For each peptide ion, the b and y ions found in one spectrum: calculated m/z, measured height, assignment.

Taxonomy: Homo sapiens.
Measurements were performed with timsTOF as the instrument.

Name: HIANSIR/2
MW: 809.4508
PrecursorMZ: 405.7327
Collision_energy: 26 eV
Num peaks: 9
251.1503 236 b2
288.2030 180 y2
322.1874 354 b3
375.2350 165 y3
436.2303 113 b4
489.2780 62 y4
523.2623 123 b5
560.3151 999 y5
673.3992 470 y6

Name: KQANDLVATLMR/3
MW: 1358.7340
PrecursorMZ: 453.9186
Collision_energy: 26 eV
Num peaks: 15
306.1594 247 y2
328.1979 272 b3
335.6796 531 b6 2+
419.2435 456 y3
520.2912 740 y4
557.2678 401 b5
591.3283 807 y5
593.3184 393 b11 2+
616.3268 226 y11 2+
670.3519 999 b6
690.3967 606 y6
769.4203 259 b7
803.4808 196 y7
840.4574 242 b8
1231.6464 117 y11

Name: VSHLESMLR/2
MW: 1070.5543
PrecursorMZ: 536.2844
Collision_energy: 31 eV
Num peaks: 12
288.2030 158 y2
324.1666 453 b3
419.2435 129 y3
437.2507 245 b4
506.2755 286 y4
566.2933 85 b5
635.3181 628 y5
653.3253 318 b6
748.4022 999 y6
885.4611 102 y7
897.4499 134 b8
972.4931 184 y8

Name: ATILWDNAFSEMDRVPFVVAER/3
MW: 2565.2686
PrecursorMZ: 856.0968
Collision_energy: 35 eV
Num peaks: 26
286.1761 482 b3
287.1714 453 y5 2+
375.1987 280 y3
399.2602 800 b4
474.2671 138 y4
536.8167 457 y9 2+
585.3395 765 b5
594.3302 213 y10 2+
659.8505 315 y11 2+
700.3665 379 b6
720.4039 163 y6
724.3718 251 y12 2+
767.8878 117 y13 2+
814.4094 287 b7
817.4567 145 y7
841.4219 698 y14 2+
875.4169 354 b15 2+
876.9406 248 y15 2+
885.4465 96 b8
916.5251 170 y8
933.9620 900 y16 2+
991.4755 999 y17 2+
1084.5151 825 y18 2+
1141.0571 733 y19 2+
1197.5991 298 y20 2+
1248.5895 195 b11

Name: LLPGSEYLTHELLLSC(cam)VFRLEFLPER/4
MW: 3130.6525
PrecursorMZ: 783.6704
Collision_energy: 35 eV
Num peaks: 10
530.3009 343 y8 2+
620.8140 810 b11 2+
677.3561 591 b12 2+
776.9007 736 y12 2+
790.4094 462 y6
833.4427 462 y13 2+
889.9847 875 y14 2+
946.5268 999 y15 2+
1111.5782 711 b10
1240.6208 278 b11

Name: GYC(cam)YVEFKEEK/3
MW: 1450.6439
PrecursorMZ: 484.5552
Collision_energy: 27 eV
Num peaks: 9
276.1554 291 y2
340.6843 999 y5 2+
405.1980 560 y3
533.2930 379 y4
536.2715 620 y8 2+
616.2868 423 y9 2+
680.3614 549 y5
809.4039 895 y6
908.4724 801 y7

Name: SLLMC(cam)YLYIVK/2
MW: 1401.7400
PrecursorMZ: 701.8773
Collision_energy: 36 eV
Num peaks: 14
246.1812 298 y2
314.2074 551 b3
359.2653 346 y3
445.2479 511 b4
522.3286 417 y4
605.2786 333 b5
635.4127 235 y5
768.3419 422 b6
798.4760 621 y6
881.4260 320 b7
958.5067 999 y7
1044.4893 528 b8
1089.5471 466 y8
1202.6312 333 y9

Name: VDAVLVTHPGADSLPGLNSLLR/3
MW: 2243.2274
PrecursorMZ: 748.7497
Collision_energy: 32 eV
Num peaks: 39
215.1026 183 b2
286.1397 361 b3
358.2267 90 y6 2+
385.2082 156 b4
401.2871 42 y3
435.2638 999 y8 2+
488.3191 77 y4
498.2922 218 b5
588.3064 108 b12 2+
597.3607 120 b6
602.3621 91 y5
631.8224 169 b13 2+
688.3644 79 b14 2+
698.4083 78 b7
705.3910 86 y14 2+
715.4461 213 y6
736.8908 58 b15 2+
772.4676 107 y7
773.9205 87 y15 2+
824.4443 413 y16 2+
835.4672 70 b8
869.5203 797 y8
873.9785 171 y17 2+
922.4811 75 b19 2+
930.5205 430 y18 2+
932.5200 27 b9
980.0547 203 y19 2+
982.6044 31 y9
989.5414 116 b10
1015.5733 159 y20 2+
1060.5786 88 b11
1069.6365 52 y10
1073.0868 245 y21 2+
1175.6055 77 b12
1255.7004 56 y12
1262.6376 113 b13
1312.7219 34 y13
1375.7216 38 b14
1409.7747 32 y14

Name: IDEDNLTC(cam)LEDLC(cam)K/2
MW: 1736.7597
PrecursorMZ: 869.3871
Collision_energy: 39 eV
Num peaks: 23
307.1435 835 y2
358.1609 335 b3
420.2275 619 y3
473.1878 437 b4
535.2545 307 y4
587.2308 755 b5
664.2971 585 y5
700.3148 329 b6
777.3811 528 y6
801.3625 477 b7
937.4117 999 y7
961.3931 511 b8
1038.4595 846 y8
1074.4772 250 b9
1151.5435 545 y9
1203.5198 295 b10
1265.5864 511 y10
1318.5468 238 b11
1380.6134 267 y11
1431.6309 233 b12
1509.6560 210 y12
1591.6615 783 b13
1624.6829 199 y13

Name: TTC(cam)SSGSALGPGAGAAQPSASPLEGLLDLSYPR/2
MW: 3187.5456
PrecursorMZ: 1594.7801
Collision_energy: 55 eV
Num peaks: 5
435.2350 999 y3
522.2671 727 y4
865.3720 834 b9
1147.5048 630 b13
1372.7471 378 y12

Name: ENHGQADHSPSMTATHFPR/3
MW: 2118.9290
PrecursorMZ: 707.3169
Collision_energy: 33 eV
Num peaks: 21
272.1717 272 y2
419.2401 464 y3
445.1810 983 b8 2+
488.6970 264 b9 2+
556.2991 431 y4
566.2318 384 b5
572.7820 480 y10 2+
616.2980 416 y11 2+
637.2689 352 b6
657.3467 536 y5
728.3839 400 y6
732.3021 999 b14 2+
752.2958 607 b7
777.8596 983 y14 2+
829.4315 967 y7
870.3995 607 y16 2+
889.3547 264 b8
960.4720 496 y8
976.3867 280 b9
1144.5568 496 y10
1231.5889 464 y11

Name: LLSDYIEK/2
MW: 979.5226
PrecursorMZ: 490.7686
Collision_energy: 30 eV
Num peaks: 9
227.1754 314 b2
276.1554 311 y2
389.2395 224 y3
552.3028 216 y4
667.3297 150 y5
705.3818 96 b6
754.3618 999 y6
834.4244 90 b7
867.4458 221 y7

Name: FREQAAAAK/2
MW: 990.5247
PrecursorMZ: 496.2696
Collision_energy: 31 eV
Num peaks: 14
218.1499 204 y2
289.1870 248 y3
304.1768 177 b2
360.2242 179 y4
431.2613 189 y5
433.2194 145 b3
559.3198 56 y6
561.2780 121 b4
632.3151 504 b5
688.3624 190 y7
703.3522 487 b6
774.3893 999 b7
844.4636 66 y8
845.4265 381 b8

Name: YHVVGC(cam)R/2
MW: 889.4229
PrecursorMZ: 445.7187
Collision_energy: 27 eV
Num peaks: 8
301.1295 278 b2
392.1711 127 y3
400.1979 144 b3
491.2395 310 y4
499.2664 166 b4
590.3079 999 y5
716.3185 91 b6
727.3668 202 y6